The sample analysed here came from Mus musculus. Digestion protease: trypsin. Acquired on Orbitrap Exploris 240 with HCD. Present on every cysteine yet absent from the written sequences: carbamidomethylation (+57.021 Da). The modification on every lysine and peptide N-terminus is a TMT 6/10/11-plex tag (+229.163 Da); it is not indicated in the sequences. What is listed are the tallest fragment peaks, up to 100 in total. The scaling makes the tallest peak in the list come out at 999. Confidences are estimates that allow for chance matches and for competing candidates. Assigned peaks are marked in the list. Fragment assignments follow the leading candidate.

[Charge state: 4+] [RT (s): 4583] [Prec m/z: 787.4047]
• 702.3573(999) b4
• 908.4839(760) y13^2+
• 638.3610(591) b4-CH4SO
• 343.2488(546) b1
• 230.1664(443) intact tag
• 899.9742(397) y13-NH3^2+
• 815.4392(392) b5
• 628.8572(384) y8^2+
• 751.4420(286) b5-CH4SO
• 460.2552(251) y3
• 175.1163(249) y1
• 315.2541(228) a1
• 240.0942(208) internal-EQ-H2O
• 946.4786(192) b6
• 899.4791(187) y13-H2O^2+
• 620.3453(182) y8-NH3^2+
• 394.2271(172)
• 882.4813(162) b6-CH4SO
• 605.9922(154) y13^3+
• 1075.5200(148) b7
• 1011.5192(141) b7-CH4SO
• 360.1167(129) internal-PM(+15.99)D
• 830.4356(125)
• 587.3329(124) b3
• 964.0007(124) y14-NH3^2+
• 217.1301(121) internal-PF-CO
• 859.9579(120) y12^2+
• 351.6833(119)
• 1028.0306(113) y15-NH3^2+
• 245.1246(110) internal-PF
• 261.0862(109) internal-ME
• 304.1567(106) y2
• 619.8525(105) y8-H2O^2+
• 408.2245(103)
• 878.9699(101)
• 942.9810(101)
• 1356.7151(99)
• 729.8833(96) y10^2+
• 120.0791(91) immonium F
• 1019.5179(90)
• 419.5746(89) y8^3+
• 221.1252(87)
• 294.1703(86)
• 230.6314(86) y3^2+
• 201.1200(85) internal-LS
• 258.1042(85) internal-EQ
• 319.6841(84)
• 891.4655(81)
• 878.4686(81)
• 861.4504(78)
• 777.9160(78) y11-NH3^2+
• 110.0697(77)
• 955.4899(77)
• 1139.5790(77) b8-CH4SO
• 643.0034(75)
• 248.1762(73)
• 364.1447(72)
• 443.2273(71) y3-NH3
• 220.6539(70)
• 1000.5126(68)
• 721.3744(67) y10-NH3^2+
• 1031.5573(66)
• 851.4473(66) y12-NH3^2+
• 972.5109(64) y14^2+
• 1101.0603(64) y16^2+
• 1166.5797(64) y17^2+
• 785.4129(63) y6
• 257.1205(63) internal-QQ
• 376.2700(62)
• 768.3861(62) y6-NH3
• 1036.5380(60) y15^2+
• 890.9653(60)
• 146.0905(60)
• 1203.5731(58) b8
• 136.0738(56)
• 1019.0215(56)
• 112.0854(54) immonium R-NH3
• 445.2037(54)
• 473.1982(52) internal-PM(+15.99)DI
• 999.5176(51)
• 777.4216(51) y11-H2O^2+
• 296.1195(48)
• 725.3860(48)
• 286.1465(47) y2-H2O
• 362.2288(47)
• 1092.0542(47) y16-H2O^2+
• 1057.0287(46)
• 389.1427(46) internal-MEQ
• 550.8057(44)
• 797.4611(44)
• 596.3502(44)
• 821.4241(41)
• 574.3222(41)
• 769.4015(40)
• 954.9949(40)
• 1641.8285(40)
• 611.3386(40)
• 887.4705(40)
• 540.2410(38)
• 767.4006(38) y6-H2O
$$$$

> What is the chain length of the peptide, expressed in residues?
It contains 22 residues.

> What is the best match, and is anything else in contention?
* IPM(+15.99)DIMEQQPFLSDNKPLDRER [0.99]

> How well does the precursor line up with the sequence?
theoretical_mz=787.4149; error=-13.0 ppm.